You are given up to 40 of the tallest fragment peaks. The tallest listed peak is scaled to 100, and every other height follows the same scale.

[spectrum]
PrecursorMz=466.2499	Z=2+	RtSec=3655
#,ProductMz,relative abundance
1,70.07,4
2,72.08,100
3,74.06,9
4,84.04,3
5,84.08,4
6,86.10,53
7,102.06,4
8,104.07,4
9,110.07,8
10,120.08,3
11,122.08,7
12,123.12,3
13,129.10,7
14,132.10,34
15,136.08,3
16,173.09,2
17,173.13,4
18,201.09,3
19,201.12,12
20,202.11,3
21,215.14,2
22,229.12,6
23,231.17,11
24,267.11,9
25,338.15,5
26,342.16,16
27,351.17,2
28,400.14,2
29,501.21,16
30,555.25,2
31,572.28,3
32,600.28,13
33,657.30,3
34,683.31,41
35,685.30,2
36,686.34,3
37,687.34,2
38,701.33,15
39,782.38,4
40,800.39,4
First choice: HEAYVTVL, probability 0.99
Modified residues: none
Molecular formula: C43H66N10O13
Calculated monoisotopic mass: 930.4811 Da
Share of listed intensity explained: 86%
Bond coverage: 6 of 7
Precursor neutral mass: 930.485 Da
Order not shown by the fragments: H1-E2
Fragment ions: y1 +L 132.10; y2 +V 231.17; b2 +HE 267.11; b3 +A 338.15; b4 +Y 501.21; b5 +V 600.28; b6 +T 701.33; b6++ 351.17; b7 +V 800.39; b6-H2O 683.31; b6-H2O++ 342.16; b7-H2O 782.38; a5 572.28; internal EA-CO 173.09; internal VT-CO 173.13; internal EA 201.09; internal VT 201.12; imm. V 72.08; imm. T 74.06; imm. E-H2O 84.04; imm. L/I 86.10; imm. E 102.06; imm. H 110.07; imm. Y 136.08

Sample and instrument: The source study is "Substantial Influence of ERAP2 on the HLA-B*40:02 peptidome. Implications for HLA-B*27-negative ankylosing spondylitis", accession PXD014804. Sample: Homo sapiens. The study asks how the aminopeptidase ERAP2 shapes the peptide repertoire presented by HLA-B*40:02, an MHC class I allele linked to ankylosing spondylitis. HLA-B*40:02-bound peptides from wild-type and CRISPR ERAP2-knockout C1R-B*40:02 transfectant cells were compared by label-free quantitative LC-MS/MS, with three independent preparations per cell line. Experimental condition: strain: HMy2.C1R transfected with HLA-B*40:02; material: B lymphoblastoid cells; extract: HLA class I-bound peptides (W6/32 immunoaffinity, acid elution). Undigested sample; no protease applied. Tandem mass spectra were obtained on Q Exactive by means of HCD fragmentation.